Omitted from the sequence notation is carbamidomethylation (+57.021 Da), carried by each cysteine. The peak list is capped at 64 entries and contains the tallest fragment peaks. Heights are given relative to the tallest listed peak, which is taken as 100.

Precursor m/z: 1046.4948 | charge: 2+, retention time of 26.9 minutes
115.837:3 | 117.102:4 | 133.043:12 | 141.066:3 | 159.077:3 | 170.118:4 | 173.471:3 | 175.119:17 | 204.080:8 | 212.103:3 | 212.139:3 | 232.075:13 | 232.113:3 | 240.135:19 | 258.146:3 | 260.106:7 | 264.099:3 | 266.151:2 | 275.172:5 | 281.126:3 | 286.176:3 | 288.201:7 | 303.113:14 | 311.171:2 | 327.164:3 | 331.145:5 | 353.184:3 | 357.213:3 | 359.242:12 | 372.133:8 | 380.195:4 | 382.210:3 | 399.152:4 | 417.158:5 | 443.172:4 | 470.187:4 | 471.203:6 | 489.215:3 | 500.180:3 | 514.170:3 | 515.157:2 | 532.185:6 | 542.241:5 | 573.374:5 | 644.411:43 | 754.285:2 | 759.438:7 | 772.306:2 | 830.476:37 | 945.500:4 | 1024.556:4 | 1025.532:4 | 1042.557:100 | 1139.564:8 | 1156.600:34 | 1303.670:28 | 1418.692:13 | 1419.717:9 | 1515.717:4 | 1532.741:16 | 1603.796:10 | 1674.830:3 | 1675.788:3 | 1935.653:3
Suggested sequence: GTVCAANDFNPDADAK[hydroxyisobutyryl]ALR
How sure: strong
Other candidates: nothing close
PTMs: hydroxyisobutyrylation on K16; Elemental formula: C87H138N26O32S; Error: +2.8 ppm; Explained intensity: 81%; Backbone bonds with an ion: 16 of 18; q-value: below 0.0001; Residues the ladder does not order: G1-T2, C4-A5
Assignments:
115.837:3 [unknown] | 117.102:4 [unknown] | 133.043:12 [immonium C(cam)] | 141.066:3 [b2-H2O] | 159.077:3 [b2] | 170.118:4 [unknown] | 173.471:3 [unknown] | 175.119:17 [y1] | 204.080:8 [CA-CO internal] | 212.103:3 [NP internal] | 212.139:3 [unknown] | 232.075:13 [CA internal] | 232.113:3 [VC-CO internal] | 240.135:19 [b3-H2O] | 258.146:3 [b3] | 260.106:7 [VC internal] | 264.099:3 [unknown] | 266.151:2 [unknown] | 275.172:5 [unknown] | 281.126:3 [unknown] | 286.176:3 [AK[hydroxyisobutyryl] internal] | 288.201:7 [y2] | 303.113:14 [CAA internal] | 311.171:2 [unknown] | 327.164:3 [unknown] | 331.145:5 [VCA internal] | 353.184:3 [unknown] | 357.213:3 [AK[hydroxyisobutyryl]A internal] | 359.242:12 [y3] | 372.133:8 [unknown] | 380.195:4 [unknown] | 382.210:3 [unknown] | 399.152:4 [PDAD internal] | 417.158:5 [CAAN internal] | 443.172:4 [unknown] | 470.187:4 [PDADA internal] | 471.203:6 [b5-H2O] | 489.215:3 [b5] | 500.180:3 [unknown] | 514.170:3 [unknown] | 515.157:2 [unknown] | 532.185:6 [unknown] | 542.241:5 [b6-H2O] | 573.374:5 [y4] | 644.411:43 [y5] | 754.285:2 [unknown] | 759.438:7 [y6] | 772.306:2 [unknown] | 830.476:37 [y7] | 945.500:4 [y8] | 1024.556:4 [unknown] | 1025.532:4 [y9-NH3] | 1042.557:100 [y9] | 1139.564:8 [y10-NH3] | 1156.600:34 [y10] | 1303.670:28 [y11] | 1418.692:13 [y12] | 1419.717:9 [unknown] | 1515.717:4 [y13-NH3] | 1532.741:16 [y13] | 1603.796:10 [unknown] | 1674.830:3 [unknown] | 1675.788:3 [unknown] | 1935.653:3 [unknown]

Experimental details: Sampled organism(s): Mus musculus. Brain tissue lysed in 8 M urea, reduced, alkylated, trypsin digested; lactylpeptides enriched with pan anti-lactyllysine antibody beads; nanoLC (EASY-nLC 1000, 15 cm C18) on Q Exactive Plus, DDA top 12. Proteolytic enzyme: trypsin. Setup: Q Exactive Plus, HCD.